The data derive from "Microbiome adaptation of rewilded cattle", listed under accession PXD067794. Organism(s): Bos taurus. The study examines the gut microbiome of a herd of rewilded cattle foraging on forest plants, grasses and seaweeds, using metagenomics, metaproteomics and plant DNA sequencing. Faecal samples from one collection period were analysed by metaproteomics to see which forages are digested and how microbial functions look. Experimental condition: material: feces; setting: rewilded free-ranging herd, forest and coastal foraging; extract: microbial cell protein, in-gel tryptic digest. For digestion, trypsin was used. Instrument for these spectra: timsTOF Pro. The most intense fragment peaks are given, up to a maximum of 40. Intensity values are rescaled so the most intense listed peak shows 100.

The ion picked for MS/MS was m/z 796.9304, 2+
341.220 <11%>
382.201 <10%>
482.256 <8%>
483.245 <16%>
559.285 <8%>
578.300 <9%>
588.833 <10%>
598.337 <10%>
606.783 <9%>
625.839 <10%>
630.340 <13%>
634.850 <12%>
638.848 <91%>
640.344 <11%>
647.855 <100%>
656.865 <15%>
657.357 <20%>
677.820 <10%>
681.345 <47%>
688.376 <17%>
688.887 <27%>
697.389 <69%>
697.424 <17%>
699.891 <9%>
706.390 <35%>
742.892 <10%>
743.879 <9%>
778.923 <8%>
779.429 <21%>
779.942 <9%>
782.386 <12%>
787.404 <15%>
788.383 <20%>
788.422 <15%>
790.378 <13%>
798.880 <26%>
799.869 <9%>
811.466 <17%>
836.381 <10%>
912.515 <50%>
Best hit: ILNEKVNTPTTTVY
Confidence: near certain
Modifications: none
Precursor mass error: +0.3 ppm
Backbone bonds with an ion: 8 of 13
Species: Bos taurus
Residues the ladder does not order: I1-N3, E4-V6, P9-T10
Peak identities: 647.855 (b_12-H2O²⁺) | 697.389 (b_13-H2O²⁺) | 912.515 (b_8) | 681.345 (y_6) | 706.390 (b_13²⁺) | 697.424 (b_6) | 811.466 (b_7) | 483.245 (y_4) | 656.865 (b_12²⁺) | 788.422 (p-NH3²⁺) | 782.386 (y_7) | 341.220 (b_3) | 382.201 (y_3)